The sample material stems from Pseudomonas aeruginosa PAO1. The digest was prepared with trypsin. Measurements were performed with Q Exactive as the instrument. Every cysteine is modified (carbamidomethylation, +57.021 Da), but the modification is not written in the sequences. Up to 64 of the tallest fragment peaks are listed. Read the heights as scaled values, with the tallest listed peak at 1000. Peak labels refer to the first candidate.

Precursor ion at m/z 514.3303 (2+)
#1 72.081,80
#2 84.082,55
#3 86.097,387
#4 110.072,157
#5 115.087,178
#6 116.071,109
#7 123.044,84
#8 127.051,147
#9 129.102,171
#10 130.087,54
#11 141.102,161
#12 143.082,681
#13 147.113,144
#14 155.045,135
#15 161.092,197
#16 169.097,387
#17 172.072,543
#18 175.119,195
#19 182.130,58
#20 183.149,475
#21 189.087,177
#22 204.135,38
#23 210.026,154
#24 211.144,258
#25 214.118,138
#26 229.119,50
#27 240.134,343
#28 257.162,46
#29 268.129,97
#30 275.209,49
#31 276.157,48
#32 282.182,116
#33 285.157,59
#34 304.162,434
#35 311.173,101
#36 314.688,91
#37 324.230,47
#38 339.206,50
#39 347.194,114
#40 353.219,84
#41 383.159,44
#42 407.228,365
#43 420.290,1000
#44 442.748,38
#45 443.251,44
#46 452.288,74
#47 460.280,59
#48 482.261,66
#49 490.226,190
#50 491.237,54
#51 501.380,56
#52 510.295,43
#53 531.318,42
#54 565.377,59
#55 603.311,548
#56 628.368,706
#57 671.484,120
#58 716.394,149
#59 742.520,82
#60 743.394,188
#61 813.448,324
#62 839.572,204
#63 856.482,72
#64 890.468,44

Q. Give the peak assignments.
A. y1 (147.113) | y2 (275.209) | y4 (501.380) | y6 (671.484) | y7 (742.520) | y8 (839.572) | y8^2+ (420.290) | b2 (189.087) | y1-H2O (129.102) | y1-NH3 (130.087) | b3-H2O (268.129) | a2 (161.092) | internal-PAA (240.134) | internal-PAAV (339.206) | internal-PAAVL (452.288) | imm(V) (72.081) | imm(K-NH3) (84.082) | imm(L/I) (86.097)

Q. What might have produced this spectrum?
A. STPAAVLLKK
Probability: 99%

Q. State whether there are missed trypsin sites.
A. No cut occurred after K9, so the count is 1.

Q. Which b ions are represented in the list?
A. b2.

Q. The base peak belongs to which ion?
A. m/z 420.290, ion y8^2+, the last 8 residues (PAAVLLKK), charge 2+.

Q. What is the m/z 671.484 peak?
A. The m/z 671.484 peak is y6, meaning the last 6 residues (AVLLKK), charge 1+.